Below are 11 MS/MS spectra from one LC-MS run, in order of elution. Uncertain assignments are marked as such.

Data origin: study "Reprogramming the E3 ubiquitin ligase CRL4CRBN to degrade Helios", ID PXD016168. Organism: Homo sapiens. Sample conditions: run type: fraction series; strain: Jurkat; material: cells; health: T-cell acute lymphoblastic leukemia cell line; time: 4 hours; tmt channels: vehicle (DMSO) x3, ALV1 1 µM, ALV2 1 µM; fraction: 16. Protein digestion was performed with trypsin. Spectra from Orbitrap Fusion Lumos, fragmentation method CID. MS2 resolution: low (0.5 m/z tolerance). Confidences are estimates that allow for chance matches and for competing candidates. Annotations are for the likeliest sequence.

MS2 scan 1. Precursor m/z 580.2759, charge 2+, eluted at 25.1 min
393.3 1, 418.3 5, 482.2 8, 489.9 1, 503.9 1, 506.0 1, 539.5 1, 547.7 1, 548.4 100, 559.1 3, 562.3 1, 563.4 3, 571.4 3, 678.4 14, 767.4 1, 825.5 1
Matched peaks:
482.2 → y3
393.3 → b1
563.4 → b3
678.4 → b4
825.5 → b5
571.4 → precursor-H2O++
Assignment: [+229.1629]-YGLN[+0.9840]M[+15.9949]C[+57.0215]R
Match probability: 99%
Modified residues: a TMT 6/10/11-plex tag on the N-terminus, deamidation on N4, oxidation on M5 and carbamidomethylation on C6
Molecular formula: C45[13C]4H79N12[15N]O15S2
Taxon: Homo sapiens

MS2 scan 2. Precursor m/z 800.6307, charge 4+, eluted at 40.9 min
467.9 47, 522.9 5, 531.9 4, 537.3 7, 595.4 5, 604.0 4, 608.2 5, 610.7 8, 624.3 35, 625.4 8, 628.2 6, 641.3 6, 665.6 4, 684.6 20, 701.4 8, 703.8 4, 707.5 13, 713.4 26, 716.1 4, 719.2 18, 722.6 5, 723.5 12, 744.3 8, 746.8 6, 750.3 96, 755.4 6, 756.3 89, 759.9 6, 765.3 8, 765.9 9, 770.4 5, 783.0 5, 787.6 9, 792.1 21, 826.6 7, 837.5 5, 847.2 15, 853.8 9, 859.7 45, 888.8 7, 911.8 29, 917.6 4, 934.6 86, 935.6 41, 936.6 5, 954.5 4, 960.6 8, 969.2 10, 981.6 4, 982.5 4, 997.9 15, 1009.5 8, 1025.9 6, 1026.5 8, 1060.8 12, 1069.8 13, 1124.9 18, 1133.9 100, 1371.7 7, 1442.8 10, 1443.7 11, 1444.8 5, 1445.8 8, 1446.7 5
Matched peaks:
537.3 → y4
624.3 → y5
723.5 → y6
837.5 → y7
934.6 → y8
467.9 → y8++
531.9 → y9++
604.0 → y11++
716.1 → b10++
765.3 → b11++
847.2 → b12++
911.8 → b13++
969.2 → b14++
997.9 → b15++
1025.9 → b16++
684.6 → b16+++
1069.8 → b17++
1133.9 → b18++
756.3 → b18+++
859.7 → b21+++
1060.8 → b17-H2O++
1124.9 → b18-H2O++
625.4 → y5 iso1
935.6 → y8 iso1
Assignment: [+229.1629]-EHANDQQHIQVYEN[+0.9840]GGSQPNVSSQFR
Match probability: 40%
Other candidates: [+229.1629]-EHAN[+0.9840]DQQHIQVYENGGSQPNVSSQFR, 15%; [+229.1629]-EHANDQQHIQ[+0.9840]VYENGGSQPNVSSQFR, 10%; [+229.1629]-EHANDQQ[+0.9840]HIQVYENGGSQPNVSSQFR, 5%

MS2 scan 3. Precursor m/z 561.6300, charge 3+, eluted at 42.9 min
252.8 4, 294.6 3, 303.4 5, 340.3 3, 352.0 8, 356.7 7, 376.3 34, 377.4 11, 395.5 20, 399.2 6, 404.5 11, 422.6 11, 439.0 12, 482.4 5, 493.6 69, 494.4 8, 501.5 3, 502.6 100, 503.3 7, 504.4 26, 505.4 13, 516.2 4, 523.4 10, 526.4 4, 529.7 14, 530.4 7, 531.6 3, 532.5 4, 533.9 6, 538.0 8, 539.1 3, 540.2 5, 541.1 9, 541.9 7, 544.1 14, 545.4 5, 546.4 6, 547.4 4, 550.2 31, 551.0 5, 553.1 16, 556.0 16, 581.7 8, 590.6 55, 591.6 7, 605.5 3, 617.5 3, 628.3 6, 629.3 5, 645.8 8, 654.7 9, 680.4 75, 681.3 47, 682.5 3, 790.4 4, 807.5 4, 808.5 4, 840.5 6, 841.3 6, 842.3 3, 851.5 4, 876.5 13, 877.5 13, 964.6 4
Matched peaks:
376.3 → y1
504.4 → y2
807.5 → y5
404.5 → y5++
502.6 → y7++
680.4 → b4
876.5 → b6
439.0 → b6++
482.4 → b7++
590.6 → b9++
654.7 → b10++
340.3 → b5-H3PO4++
556.0 → precursor-H2O+++
377.4 → y1 iso1
Assignment: [+229.1629]-SS[+79.9663]PVPVSDTQK[+229.1629]
Match probability: 75%
Other candidates: [+229.1629]-S[+79.9663]SPVPVSDTQK[+229.1629], 15%
Taxon: Homo sapiens

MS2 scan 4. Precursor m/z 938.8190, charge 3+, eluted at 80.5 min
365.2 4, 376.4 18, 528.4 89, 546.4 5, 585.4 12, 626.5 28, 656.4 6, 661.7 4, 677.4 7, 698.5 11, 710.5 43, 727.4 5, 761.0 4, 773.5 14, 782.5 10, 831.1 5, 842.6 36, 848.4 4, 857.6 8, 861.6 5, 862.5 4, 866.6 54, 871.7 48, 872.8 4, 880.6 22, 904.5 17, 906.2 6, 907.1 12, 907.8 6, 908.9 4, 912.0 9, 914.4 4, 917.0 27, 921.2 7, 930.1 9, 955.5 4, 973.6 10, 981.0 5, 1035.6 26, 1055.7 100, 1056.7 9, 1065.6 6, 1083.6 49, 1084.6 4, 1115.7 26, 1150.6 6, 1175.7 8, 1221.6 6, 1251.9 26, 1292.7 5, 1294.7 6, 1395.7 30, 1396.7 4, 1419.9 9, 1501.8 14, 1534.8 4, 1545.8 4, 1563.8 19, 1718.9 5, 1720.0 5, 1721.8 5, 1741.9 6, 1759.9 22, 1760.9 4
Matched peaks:
376.4 → y1
546.4 → y3
861.6 → y6
1055.7 → y8
1251.9 → y10
626.5 → y10++
1419.9 → y12
710.5 → y12++
761.0 → y13++
866.6 → y15++
1115.7 → y20++
585.4 → b6
955.5 → b10
1083.6 → b11
1294.7 → b13
1395.7 → b14
698.5 → b14++
1563.8 → b16
782.5 → b16++
831.1 → b17++
1759.9 → b18
880.6 → b18++
857.6 → y15-H2O++
1065.6 → b11-H2O
1545.8 → b16-H2O
1741.9 → b18-H2O
871.7 → b18-H2O++
528.4 → y8++ or y3-H2O
773.5 → b16-H2O++ or y5-NH3
1056.7 → y8 iso1
1084.6 → b11 iso1
1396.7 → b14 iso1
1760.9 → b18 iso1
Assignment: TPTPSTPGDTQPNTPAPVPPAEDGIK[+229.1629]
Match probability: 90%
Modified residues: a TMT 6/10/11-plex tag on K26
Molecular formula: C120[13C]4H197N30[15N]O43
Taxon: Homo sapiens

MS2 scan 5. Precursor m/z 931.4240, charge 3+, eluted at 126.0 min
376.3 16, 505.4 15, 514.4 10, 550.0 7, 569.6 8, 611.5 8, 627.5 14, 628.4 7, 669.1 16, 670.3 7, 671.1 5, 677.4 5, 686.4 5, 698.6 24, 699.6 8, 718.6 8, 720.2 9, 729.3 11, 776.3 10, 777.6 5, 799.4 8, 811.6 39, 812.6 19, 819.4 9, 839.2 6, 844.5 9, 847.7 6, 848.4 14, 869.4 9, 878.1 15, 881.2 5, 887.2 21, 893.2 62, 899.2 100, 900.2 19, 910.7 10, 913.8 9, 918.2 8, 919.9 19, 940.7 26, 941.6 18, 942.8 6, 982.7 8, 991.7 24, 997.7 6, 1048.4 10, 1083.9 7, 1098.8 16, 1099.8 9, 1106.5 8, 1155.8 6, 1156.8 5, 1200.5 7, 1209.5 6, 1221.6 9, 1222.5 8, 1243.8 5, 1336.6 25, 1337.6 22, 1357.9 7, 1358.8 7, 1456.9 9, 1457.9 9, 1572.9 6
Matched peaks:
376.3 → y1
505.4 → y2
677.4 → y4
844.5 → y5
1106.5 → y7
1221.6 → y8
611.5 → y8++
1336.6 → y9
718.6 → y10++
819.4 → y12++
991.7 → y16++
1048.4 → y17++
1083.9 → y18++
514.4 → b3
627.5 → b4
698.6 → b5
811.6 → b6
940.7 → b7
997.7 → b8
1098.8 → b9
550.0 → b9++
1155.8 → b10
1357.9 → b12
1456.9 → b13
729.3 → b13++
878.1 → y15-H3PO4++
982.7 → y16-H2O++
720.2 → b13-H2O++
777.6 → b14-H2O++
899.2 → precursor-H3PO4+++
628.4 → b4 iso1
699.6 → b5 iso1
812.6 → b6 iso1
941.6 → b7 iso1
1099.8 → b9 iso1
1156.8 → b10 iso1
1222.5 → y8 iso1
1337.6 → y9 iso1
1457.9 → b13 iso1
Assignment: [+229.1629]-NGILAIEGTGSDVDDDM[+15.9949]S[+79.9663]GDEK[+229.1629]
Match probability: 95%
Modified residues: a TMT 6/10/11-plex tag on the N-terminus, oxidation on M17, phosphorylation on S18 and a TMT 6/10/11-plex tag on K22
Molecular formula: C105[13C]8H185N26[15N]2O49PS
Taxon: Homo sapiens

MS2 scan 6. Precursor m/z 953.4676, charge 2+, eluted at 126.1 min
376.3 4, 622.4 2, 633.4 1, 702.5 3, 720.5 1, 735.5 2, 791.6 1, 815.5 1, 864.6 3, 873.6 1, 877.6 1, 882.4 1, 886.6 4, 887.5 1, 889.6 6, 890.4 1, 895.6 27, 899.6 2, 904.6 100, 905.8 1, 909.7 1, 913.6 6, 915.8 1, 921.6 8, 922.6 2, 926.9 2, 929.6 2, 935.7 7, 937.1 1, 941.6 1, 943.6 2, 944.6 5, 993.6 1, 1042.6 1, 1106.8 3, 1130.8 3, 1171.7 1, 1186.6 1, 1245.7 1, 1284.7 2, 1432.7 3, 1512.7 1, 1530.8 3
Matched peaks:
376.3 → y1
622.4 → y3
735.5 → y4
864.6 → y5
1106.8 → y7
913.6 → b6
1284.7 → b9
1530.8 → b11
702.5 → b5-H3PO4
815.5 → b6-H3PO4
895.6 → b6-H2O
944.6 → b7-H3PO4
1186.6 → b9-H3PO4
1432.7 → b11-H3PO4
904.6 → precursor-H3PO4++
Assignment: [+229.1629]-TTNSS[+79.9663]LEEIMDK[+229.1629]
Match probability: 65%
Other candidates: [+229.1629]-TTNS[+79.9663]SLEEIMDK[+229.1629], 15%; [+229.1629]-TT[+79.9663]NSSLEEIMDK[+229.1629], 5%; [+229.1629]-T[+79.9663]TNSSLEEIMDK[+229.1629], 5%
Taxon: Homo sapiens

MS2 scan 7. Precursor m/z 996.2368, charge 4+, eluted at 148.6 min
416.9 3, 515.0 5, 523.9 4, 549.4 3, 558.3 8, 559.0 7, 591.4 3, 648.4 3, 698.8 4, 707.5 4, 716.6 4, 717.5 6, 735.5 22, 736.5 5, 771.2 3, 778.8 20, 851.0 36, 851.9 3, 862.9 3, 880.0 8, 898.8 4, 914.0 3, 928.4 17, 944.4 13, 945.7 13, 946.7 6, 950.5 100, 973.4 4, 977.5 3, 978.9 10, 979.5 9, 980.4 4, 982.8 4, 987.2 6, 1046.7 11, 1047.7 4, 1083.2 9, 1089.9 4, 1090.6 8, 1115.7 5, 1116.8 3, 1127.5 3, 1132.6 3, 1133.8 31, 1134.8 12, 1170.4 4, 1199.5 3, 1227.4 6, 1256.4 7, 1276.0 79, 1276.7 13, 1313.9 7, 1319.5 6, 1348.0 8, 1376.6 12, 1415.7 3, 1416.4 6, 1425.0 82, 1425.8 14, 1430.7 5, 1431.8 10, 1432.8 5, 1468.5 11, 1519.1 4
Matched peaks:
1276.0 → y23++
851.0 → y23+++
880.0 → y24+++
1376.6 → y26++
1425.0 → y27++
1468.5 → y28++
1083.2 → y31+++
591.4 → b3
648.4 → b4
735.5 → b5
945.7 → b7
1046.7 → b8
1133.8 → b9
1431.8 → b13
717.5 → b5-H2O
1115.7 → b9-H2O
707.5 → a5
950.5 → b18++ or y27+++
946.7 → b7 iso1
1047.7 → b8 iso1
1116.8 → b9-H2O iso1
1134.8 → b9 iso1
1432.8 → b13 iso1
Assignment: [+229.1629]-FTLGSPLTSPGGSPGGC[+57.0215]PGEETWHQQYGLGHSLSPR isolated at M+1
Match probability: 55%
Other candidates: [+229.1629]-FTLGSPLTSPGGSPGGC[+57.0215]PGEETWHQ[+0.9840]QYGLGHSLSPR, 15%; [+229.1629]-FTLGSPLTSPGGSPGGC[+57.0215]PGEETWHQQ[+0.9840]YGLGHSLSPR, 15%
Taxon: Homo sapiens

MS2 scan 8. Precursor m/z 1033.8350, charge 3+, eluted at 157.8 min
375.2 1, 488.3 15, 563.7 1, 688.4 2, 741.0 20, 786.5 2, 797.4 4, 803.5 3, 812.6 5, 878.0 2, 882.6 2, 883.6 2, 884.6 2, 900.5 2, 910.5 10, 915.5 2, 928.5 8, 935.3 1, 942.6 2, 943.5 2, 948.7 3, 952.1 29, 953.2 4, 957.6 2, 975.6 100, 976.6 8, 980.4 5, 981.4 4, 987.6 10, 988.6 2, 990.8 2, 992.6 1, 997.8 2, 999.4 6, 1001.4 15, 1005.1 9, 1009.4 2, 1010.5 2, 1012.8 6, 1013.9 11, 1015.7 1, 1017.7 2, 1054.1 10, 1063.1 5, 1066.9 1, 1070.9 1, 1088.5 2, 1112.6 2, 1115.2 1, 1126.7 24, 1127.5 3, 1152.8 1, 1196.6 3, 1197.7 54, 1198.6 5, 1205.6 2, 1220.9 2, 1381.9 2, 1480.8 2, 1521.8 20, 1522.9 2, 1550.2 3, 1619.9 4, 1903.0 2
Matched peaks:
975.6 → y9
488.3 → y9++
741.0 → y14++
1903.0 → y18
952.1 → y18++
987.6 → y19++
688.4 → b5
803.5 → b6
900.5 → b7
1126.7 → b9
1197.7 → b10
1619.9 → b14
882.6 → b7-H2O
1521.8 → b14-H3PO4
1013.9 → b19-H3PO4++
1054.1 → b19-H2O++
1001.4 → precursor-H3PO4+++
883.6 → b7-H2O iso1
976.6 → y9 iso1
1127.5 → b9 iso1
1198.6 → b10 iso1
1522.9 → b14-H3PO4 iso1
Assignment: [+229.1629]-AGSNEDPILAPSGT[+79.9663]PPPTIPPDETFGGR
Match probability: 70%
Other candidates: [+229.1629]-AGSNEDPILAPS[+79.9663]GTPPPTIPPDETFGGR, 20%
Taxon: Homo sapiens

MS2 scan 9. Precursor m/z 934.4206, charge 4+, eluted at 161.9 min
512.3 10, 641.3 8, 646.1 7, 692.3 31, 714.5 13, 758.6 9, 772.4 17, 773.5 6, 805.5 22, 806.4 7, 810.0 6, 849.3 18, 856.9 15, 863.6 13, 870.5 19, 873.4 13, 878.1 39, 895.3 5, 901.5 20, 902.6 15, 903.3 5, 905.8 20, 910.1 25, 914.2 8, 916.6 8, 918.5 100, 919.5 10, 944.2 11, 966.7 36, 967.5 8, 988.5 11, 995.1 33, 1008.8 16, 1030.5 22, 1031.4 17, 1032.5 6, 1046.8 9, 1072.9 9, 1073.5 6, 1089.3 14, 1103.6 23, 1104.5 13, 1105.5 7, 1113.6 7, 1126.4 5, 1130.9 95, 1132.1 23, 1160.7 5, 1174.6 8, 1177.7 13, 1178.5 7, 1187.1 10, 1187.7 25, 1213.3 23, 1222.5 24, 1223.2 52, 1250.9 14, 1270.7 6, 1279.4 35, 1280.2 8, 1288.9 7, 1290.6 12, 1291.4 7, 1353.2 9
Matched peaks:
512.3 → y4
641.3 → y5
772.4 → y6
901.5 → y7
1030.5 → y8
1177.7 → y9
1290.6 → y10
646.1 → y10++
878.1 → y22+++
758.6 → b5
873.4 → b6
988.5 → b7
1103.6 → b8
1174.6 → b9
714.5 → b11++
870.5 → b14++
944.2 → b15++
1008.8 → b16++
1130.9 → b18++
1187.1 → b19++
1222.5 → b20++
1279.4 → b21++
773.5 → y6 iso1
1031.4 → y8 iso1
1104.5 → b8 iso1
1178.5 → y9 iso1
1291.4 → y10 iso1
Assignment: [+229.1629]-GGLWDDDDAPRPSQFEEDLALM[+15.9949]EEMEAEHR isolated at M+1
Match probability: 95%
Modified residues: a TMT 6/10/11-plex tag on the N-terminus and oxidation on M22
Molecular formula: C155[13C]4H238N41[15N]O58S2
Taxon: Homo sapiens

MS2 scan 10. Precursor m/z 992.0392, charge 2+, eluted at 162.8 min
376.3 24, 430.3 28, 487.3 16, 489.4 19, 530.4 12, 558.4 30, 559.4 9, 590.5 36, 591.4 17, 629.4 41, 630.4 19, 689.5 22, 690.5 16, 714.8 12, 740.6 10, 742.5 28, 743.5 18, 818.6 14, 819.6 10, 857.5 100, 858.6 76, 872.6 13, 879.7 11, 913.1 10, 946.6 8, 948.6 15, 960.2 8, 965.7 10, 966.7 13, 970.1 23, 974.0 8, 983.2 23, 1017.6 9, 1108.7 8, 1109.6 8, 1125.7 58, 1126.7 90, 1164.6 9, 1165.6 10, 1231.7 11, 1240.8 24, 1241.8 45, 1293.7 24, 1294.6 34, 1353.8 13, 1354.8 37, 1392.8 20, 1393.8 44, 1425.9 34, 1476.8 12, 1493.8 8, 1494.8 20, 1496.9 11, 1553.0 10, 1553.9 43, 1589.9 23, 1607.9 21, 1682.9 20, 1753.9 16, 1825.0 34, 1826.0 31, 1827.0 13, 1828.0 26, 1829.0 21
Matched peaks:
376.3 → y1
489.4 → y2
590.5 → y3
689.5 → y4
818.6 → y5
965.7 → y6
1125.7 → y7
1240.8 → y8
1353.8 → y9
1553.0 → y12
430.3 → b2
487.3 → b3
558.4 → b4
629.4 → b5
742.5 → b6
857.5 → b7
1017.6 → b8
1164.6 → b9
1293.7 → b10
1392.8 → b11
1493.8 → b12
948.6 → y6-NH3
1108.7 → y7-NH3
530.4 → a4
559.4 → b4 iso1
591.4 → y3 iso1
630.4 → b5 iso1
Assignment: [+229.1629]-AEGAALDC[+57.0215]FEVTLK[+229.1629] isolated at M+1
Match probability: 99%
Modified residues: a TMT 6/10/11-plex tag on the N-terminus, carbamidomethylation on C8 and a TMT 6/10/11-plex tag on K14
Molecular formula: C82[13C]8H146N18[15N]2O27S
Taxon: Homo sapiens

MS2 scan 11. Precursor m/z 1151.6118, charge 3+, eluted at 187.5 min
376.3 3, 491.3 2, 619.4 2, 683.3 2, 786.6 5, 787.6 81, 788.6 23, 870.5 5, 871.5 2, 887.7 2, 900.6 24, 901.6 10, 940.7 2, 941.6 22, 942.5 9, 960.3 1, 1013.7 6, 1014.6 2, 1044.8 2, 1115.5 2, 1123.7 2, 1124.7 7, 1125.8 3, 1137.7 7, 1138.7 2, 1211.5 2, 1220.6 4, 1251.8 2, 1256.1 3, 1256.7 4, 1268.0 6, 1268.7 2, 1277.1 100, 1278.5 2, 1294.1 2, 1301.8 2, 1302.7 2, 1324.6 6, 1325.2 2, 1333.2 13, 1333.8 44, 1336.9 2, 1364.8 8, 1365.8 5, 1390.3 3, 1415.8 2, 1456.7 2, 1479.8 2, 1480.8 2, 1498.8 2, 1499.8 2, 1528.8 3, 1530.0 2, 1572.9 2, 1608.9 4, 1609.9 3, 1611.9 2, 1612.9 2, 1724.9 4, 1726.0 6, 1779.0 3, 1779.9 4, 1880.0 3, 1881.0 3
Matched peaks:
376.3 → y1
619.4 → y3
787.6 → y5
900.6 → y6
1013.7 → y7
1572.9 → y12
870.5 → b6
941.6 → b7
1137.7 → b9
1364.8 → b11
1479.8 → b12
1608.9 → b13
1779.0 → b15
1880.0 → b16
940.7 → b16++
1277.1 → b22++
1333.2 → b23++
1124.7 → y8-NH3
1336.9 → a11
788.6 → y5 iso1
871.5 → b6 iso1
901.6 → y6 iso1
942.5 → b7 iso1
1014.6 → y7 iso1
1125.8 → y8-NH3 iso1
1138.7 → b9 iso1
1365.8 → b11 iso1
1480.8 → b12 iso1
1609.9 → b13 iso1
1779.9 → b15 iso1
1881.0 → b16 iso1
Assignment: [+229.1629]-SPQAQEAPVNIDEGLTGC[+57.0215]TIQLLPAQDK[+229.1629] isolated at M+1
Match probability: 95%
Modified residues: a TMT 6/10/11-plex tag on the N-terminus, carbamidomethylation on C18 and a TMT 6/10/11-plex tag on K28
Molecular formula: C143[13C]8H249N37[15N]2O50S
Taxon: Homo sapiens